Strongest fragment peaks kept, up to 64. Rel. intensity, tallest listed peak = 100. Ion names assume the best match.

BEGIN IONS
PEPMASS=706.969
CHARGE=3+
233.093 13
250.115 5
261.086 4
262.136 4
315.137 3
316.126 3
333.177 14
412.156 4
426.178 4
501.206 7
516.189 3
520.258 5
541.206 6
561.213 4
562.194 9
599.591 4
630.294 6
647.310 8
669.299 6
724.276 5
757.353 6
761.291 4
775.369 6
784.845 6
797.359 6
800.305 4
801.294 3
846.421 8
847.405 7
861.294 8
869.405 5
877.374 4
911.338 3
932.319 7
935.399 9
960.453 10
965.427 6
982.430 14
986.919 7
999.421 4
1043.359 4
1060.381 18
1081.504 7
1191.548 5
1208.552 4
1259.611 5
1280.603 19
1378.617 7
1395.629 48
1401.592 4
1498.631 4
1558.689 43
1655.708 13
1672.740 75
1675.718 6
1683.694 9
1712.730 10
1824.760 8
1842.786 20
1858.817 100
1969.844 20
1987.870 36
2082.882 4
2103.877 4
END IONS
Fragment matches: 262.136 y2 +DK, 333.177 y3 +A, 647.310 y5 +QW, 775.369 y6 +Q, 846.421 y7 +A, 960.453 y8 +N, 1395.629 y12, 1558.689 y13 +Y, 1672.740 y14 +N, 1858.817 y15 +W, 1987.870 y16 +E, 261.086 b2 +ME, 561.213 b4 +WN, 724.276 b5 +Y, 861.294 b6 +D[Cation:Na], 932.319 b7 +A, 1060.381 b8 +Q, 630.294 y5-17, 757.353 y6-18, 1378.617 y12-17, 1655.708 y14-17, 1969.844 y16-18, 1043.359 b8-17, 233.093 a2, 501.206 internal QWAD
Matches:
1. MEWNYDAQVNAQQWADK plus a sodium ion in place of a proton (+21.982 Da), site not determined (0.90)
Source protein: Cysteine-rich secretory protein 1 (Crisp1, Q03401)
Position in protein: 63-79

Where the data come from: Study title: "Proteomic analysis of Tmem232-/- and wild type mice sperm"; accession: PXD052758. Taxon: Mus musculus. The sample: material: sperm from caudal epididymis; time: 8 weeks old; multiplexed genotypes: Tmem232 knockout and wild type. Digestion of the proteins employed trypsin. Spectrometer: timsTOF Pro. Charge deconvolution was applied to those fragments whose charge was readable.